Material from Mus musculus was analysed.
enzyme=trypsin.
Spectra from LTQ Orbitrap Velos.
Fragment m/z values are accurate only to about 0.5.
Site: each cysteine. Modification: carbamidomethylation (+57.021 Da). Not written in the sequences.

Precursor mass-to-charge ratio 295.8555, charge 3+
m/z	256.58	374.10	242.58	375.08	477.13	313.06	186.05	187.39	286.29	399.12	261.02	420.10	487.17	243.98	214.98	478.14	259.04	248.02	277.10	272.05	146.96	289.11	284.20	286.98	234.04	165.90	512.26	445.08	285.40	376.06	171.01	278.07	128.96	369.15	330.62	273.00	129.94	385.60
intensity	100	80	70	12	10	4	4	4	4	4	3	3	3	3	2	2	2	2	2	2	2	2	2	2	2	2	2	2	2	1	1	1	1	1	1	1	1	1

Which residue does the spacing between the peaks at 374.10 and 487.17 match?
gap=113.07; residue=leucine or isoleucine (L/I); residue mass=113.08

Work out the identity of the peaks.
186.05 b2
256.58 b5^2+
261.02 y2
313.06 b6^2+
374.10 y3
375.08 y3 isotope
399.12 b4
487.17 y4

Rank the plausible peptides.
GKNVLINK
Posterior probability: 95%